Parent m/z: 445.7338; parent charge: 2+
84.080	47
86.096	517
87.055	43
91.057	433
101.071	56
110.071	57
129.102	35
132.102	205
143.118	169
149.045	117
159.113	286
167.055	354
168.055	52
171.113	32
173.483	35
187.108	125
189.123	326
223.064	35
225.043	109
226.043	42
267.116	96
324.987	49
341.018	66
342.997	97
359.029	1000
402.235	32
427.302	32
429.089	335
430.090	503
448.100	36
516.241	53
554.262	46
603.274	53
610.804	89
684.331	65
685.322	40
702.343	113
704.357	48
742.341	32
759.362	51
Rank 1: SVSSQNVGL (99%)
Elemental formula: C36H63N11O15
Theoretical neutral mass: 889.4505 Da
Precursor error: +2.8 ppm
Share of listed intensity explained: 34%
Bond coverage: 5 of 8
Measured neutral mass: 889.453 Da
Residues whose order the peaks leave open: S1-V2, S3-Q5
Peak annotations: 86.096 = imm(L/I), 87.055 = imm(N), 101.071 = imm(Q), 132.102 = y1, 159.113 = a2, 171.113 = y2-H2O, 187.108 = b2, 189.123 = y2, 402.235 = y4, 603.274 = b6, 684.331 = b7-H2O, 685.322 = b7-NH3, 702.343 = b7, 704.357 = y7, 742.341 = b8-NH3, 759.362 = b8

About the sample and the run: The sample was taken from Homo sapiens. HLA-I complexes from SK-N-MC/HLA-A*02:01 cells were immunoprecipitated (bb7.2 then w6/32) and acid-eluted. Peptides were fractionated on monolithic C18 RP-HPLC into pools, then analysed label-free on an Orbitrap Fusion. Sample conditions: run type: fraction series; strain: SK-N-MC expressing HLA-A*02:01; material: cells; health: Ewing sarcoma; treatment: interferon gamma; dose: 100 IU/mL; time: 24 h; extract: HLA class I peptides (bb7.2 immunoprecipitation); fraction: 3. Sample preparation did not include digestion with a protease. Which instrument and fragmentation? Orbitrap Fusion and HCD.